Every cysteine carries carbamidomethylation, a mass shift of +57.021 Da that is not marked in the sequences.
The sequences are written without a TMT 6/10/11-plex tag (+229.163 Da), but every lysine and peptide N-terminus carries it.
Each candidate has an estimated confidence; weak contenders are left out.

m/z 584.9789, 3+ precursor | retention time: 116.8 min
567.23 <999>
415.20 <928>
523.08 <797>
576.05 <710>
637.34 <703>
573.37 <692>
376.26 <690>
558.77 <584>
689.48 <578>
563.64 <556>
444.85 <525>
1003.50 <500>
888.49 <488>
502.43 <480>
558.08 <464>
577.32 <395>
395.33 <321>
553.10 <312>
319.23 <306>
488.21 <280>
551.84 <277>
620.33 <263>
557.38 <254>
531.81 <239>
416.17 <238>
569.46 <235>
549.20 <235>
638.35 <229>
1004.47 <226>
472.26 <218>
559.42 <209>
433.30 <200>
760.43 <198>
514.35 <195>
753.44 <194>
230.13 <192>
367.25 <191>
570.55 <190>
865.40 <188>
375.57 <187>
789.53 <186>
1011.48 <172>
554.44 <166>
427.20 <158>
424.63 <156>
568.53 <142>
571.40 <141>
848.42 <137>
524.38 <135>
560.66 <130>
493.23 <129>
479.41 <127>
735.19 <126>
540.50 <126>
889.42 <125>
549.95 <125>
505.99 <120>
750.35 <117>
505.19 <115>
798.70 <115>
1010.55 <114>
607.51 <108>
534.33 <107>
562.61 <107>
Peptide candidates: {"ISM[Oxidation]PDVDLNM[Oxidation]K": "99%"}
Share of listed intensity explained: 40%; Backbone bonds with an ion: 7 of 10; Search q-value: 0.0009; Order not fixed by the main ion series: I1-M3, N9-M10
Ions assigned:
- y1, 376.26
- y3, 637.34
- y3^2, 319.23
- y4, 750.35
- y5, 865.40
- y5^2, 433.30
- y7^2, 540.50
- b3, 577.32
- b5, 789.53
- b5^2, 395.33
- b6, 888.49
- b6^2, 444.85
- b7, 1003.50
- b7^2, 502.43
- b8^2, 558.77
- b10^2, 689.48
- y3-NH3, 620.33
- y5-NH3, 848.42
- b7-H2O^2, 493.23
- y3 M+1, 638.35
- b6 M+1, 889.42
- b7 M+1, 1004.47

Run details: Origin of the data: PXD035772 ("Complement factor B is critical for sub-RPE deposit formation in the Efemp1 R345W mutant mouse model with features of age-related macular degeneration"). The sample was prepared from Mus musculus. Peptides were produced with trypsin as the protease. Fragmentation by CID; spectra measured on Orbitrap Fusion Lumos. Expect fragment mass errors of up to 0.5 m/z.